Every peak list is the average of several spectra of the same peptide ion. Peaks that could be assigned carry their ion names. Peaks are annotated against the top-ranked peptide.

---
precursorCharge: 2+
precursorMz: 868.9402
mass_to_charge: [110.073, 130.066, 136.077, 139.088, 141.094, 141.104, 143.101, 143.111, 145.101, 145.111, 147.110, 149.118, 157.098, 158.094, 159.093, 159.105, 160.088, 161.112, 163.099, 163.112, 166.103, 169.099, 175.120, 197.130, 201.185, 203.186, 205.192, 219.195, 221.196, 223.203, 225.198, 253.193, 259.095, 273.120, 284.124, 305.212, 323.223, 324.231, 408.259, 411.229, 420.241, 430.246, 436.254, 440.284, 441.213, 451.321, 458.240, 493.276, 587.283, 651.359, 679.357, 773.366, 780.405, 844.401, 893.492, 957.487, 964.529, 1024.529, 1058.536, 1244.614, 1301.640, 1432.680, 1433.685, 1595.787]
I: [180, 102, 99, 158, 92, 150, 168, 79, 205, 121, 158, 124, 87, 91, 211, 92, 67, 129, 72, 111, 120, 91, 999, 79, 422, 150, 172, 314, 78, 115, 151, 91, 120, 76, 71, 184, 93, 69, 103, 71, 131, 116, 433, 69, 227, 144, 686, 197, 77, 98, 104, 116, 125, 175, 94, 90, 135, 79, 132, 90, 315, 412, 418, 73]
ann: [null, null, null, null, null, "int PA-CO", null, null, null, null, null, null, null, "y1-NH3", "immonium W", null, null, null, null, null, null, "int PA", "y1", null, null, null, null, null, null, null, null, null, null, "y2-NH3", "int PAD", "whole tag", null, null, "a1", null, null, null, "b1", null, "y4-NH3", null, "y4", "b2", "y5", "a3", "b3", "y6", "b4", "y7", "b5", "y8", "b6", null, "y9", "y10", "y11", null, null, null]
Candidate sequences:
1) (+304.21)-MGWTIAWEPADR [99%]
Chemical formula: C72[13C]7H117N20[15N]O21S
From protein: Aminomethyltransferase (gcvT, P27248)
Location: 251-262
Organism: Escherichia coli
Residues whose order the peaks leave open: P9-D11

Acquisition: Derived from Escherichia coli. Acquired with HCD fragmentation.